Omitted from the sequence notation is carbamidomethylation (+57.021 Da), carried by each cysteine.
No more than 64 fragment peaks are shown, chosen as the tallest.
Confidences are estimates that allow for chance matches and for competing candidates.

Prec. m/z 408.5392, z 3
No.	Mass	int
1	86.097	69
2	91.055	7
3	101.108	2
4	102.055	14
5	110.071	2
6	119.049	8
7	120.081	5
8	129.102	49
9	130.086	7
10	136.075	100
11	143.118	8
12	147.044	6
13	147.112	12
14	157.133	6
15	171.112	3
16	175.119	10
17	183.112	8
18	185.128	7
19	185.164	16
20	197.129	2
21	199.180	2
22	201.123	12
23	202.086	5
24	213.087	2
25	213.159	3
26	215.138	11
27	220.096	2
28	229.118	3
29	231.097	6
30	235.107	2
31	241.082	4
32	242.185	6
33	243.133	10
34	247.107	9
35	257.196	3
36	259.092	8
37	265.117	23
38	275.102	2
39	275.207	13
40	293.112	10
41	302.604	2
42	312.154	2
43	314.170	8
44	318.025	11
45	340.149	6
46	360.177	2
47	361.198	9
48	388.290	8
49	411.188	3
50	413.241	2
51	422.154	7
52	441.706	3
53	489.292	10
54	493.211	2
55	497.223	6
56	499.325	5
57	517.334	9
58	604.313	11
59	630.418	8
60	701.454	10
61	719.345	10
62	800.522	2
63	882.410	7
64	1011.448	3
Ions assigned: 175.119 y1, 361.198 y2, 489.292 y3, 604.313 y4, 719.345 y5, 360.177 y5++, 882.410 y6, 441.706 y6++, 1011.448 y7, 213.159 b2, 497.223 y7-H2O++, 185.164 a2, 215.138 internal IE-CO, 243.133 internal IE, 265.117 internal EY-CO, 275.102 internal EY-H2O, 293.112 internal EY, 86.097 immonium L/I, 101.108 immonium K, 102.055 immonium E, 136.075 immonium Y
Plausible peptides:
- VIEYDDKWR (prob. 99%)
Error: -2.0 ppm | Share of listed intensity explained: 53% | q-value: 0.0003 | Protein match: serine--tRNA ligase (PF3D7_0717700, Q8IBS3) | Protein's organism: Plasmodium falciparum | Observed mass: 1222.596 Da | Order not fixed by the main ion series: V1-I2

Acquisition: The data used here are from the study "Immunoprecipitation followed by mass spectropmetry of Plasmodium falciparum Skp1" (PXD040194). Organism(s): Plasmodium falciparum 3D7. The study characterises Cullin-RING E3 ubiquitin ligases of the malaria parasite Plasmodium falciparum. The digest was prepared with trypsin. The peptide ions were fragmented by HCD; the mass spectrometer was Q Exactive HF.